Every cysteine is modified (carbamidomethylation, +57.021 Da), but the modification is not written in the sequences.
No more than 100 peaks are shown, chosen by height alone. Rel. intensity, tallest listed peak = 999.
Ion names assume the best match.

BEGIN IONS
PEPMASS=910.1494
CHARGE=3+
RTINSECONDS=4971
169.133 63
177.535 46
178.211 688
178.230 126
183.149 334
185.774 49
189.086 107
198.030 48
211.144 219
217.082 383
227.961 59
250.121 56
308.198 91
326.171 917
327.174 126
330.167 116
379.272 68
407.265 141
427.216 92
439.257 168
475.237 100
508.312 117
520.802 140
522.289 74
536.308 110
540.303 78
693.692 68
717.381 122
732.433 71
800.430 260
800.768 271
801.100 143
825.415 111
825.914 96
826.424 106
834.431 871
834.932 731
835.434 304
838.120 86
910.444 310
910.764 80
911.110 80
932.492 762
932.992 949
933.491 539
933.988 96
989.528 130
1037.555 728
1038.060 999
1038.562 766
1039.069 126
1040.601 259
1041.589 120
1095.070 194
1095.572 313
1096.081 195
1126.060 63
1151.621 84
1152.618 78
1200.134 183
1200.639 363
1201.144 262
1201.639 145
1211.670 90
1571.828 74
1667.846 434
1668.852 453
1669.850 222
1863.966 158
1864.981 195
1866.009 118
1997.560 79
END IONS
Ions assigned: 475.237 y(3), 717.381 y(4), 1040.601 y(7), 520.802 y(7)^2, 1211.670 y(9), 1667.846 y(13), 834.431 y(13)^2, 1863.966 y(15), 932.492 y(15)^2, 1037.555 y(17)^2, 1095.070 y(18)^2, 1151.621 y(19)^2, 1200.134 y(20)^2, 800.430 y(20)^3, 838.120 y(21)^3, 217.082 b(2), 330.167 b(3), 427.216 b(4), 540.303 b(5), 825.415 y(13)-H2O^2, 522.289 b(5)-H2O, 189.086 a(2), 183.149 internal LP-CO, 211.144 internal LP, 308.198 internal PLP, 326.171 internal PLD, 407.265 internal PLPV, 439.257 internal LPLD, 536.308 internal PLDPL, 327.174 internal PLD iso1, 800.768 y(20)^3 iso1, 801.100 y(20)^3 iso2, 825.914 y(13)-H2O^2 iso1, 834.932 y(13)^2 iso1, 835.434 y(13)^2 iso2, 932.992 y(15)^2 iso1, 933.491 y(15)^2 iso2, 933.988 y(15)^2 iso3, 1038.060 y(17)^2 iso1, 1038.562 y(17)^2 iso2, 1039.069 y(17)^2 iso3, 1095.572 y(18)^2 iso1, 1096.081 y(18)^2 iso2, 1200.639 y(20)^2 iso1, 1201.144 y(20)^2 iso2, 1201.639 y(20)^2 iso3, 1668.852 y(13) iso1, 1669.850 y(13) iso2, 1864.981 y(15) iso1
Peptide candidates:
#1 SELPLDPLPVPTEEGNPLLK[GG]HYR (prob. 0.99)
PTMs: a diglycine remnant of ubiquitin on K20 | Formula: C123H194N32O38 | Theoretical neutral mass: 2727.4232 Da | Matched intensity: 84% | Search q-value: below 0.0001 | Protein match: Neutral amino acid transporter B(0) (SLC1A5, Q15758) | Residues: 503-525 | Protein's organism: Homo sapiens | Neutral mass: 2727.426 Da | Order taken from the database: S1-E2, P7-L8, P9-V10, P11-E14, G15-N16, P17-L19, H21-R23

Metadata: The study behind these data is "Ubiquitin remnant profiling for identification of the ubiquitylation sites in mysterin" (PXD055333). The sample was obtained from Homo sapiens. Sample conditions: strain: HEK293T; material: cells; genotype: mysterin RING finger mutant (H4014N) overexpression; extract: K-ε-GG ubiquitin remnant peptide enrichment. enzyme=trypsin. How were the spectra acquired? On Orbitrap Fusion Lumos, using HCD.